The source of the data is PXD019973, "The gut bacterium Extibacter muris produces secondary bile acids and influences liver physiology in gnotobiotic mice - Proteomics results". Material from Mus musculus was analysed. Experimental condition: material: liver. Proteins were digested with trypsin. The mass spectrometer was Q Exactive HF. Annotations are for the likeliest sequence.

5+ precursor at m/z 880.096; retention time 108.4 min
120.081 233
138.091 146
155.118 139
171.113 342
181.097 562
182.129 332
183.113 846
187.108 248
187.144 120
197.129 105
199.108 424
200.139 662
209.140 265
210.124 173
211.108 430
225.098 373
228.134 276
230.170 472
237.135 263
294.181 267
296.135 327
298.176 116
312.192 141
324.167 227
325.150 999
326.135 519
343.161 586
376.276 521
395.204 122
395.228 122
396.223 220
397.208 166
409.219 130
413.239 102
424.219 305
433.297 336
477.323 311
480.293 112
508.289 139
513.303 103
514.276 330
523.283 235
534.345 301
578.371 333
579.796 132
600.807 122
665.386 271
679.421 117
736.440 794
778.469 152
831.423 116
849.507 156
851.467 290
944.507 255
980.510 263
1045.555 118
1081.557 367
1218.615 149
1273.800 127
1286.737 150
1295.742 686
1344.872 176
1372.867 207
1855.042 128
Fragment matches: 376.276 [y1+ +K(tmt)] | 477.323 [y2+ +T] | 578.371 [y3+ +T] | 679.421 [y4+ +T] | 736.440 [y5+ +G] | 851.467 [y6+ +D] | 980.510 [y7+ +E] | 1081.557 [y8+ +T] | 1218.615 [y9+ +H] | 1295.742 [y22++] | 1286.737 [y35+++] | 228.134 [b2+ +QV] | 343.161 [b3+ +D] | 600.807 [y9-H2O++] | 210.124 [b2-H2O+] | 211.108 [b2-NH3+] | 325.150 [b3-H2O+] | 326.135 [b3-NH3+] | 424.219 [b4-H2O+] | 200.139 [a2+] | 171.113 [int(GI)] | 181.097 [int(PT-H2O)] | 197.129 [int(VP)] | 199.108 [int(PT)] | 209.140 [int(HV-CO)] | 225.098 [int(SH)] | 237.135 [int(HV)] | 294.181 [int(PTL-H2O)] | 296.135 [int(ASH)] | 298.176 [int(VPT)] | 312.192 [int(PTL)] | 324.167 [int(SHV)] | 395.204 [int(ASHV)] | 409.219 [int(LASH)] | 413.239 [int(PTLT)] | 120.081 [imm(F)] | 230.170 [whole tag]
Candidate peptides:
1) QVDVPTLTGAFGILASHVPTLQVLRPGLVVVHTEDGTTTK(tmt) [fairly confident, 90%]
Modifications: a TMT 6/10/11-plex tag on K40 | Elemental formula: C195[13C]4H328N51[15N]O59 | Calculated monoisotopic mass: 4395.4369 Da | Matched intensity: 69% | Bond coverage: 13 of 39 | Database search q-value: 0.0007 | From protein: ATP synthase F(1) complex subunit delta, mitochondrial (Atp5f1d, Q9D3D9) | Position in protein: 57-96 | Organism: Mus musculus | Neutral mass: 4395.444 Da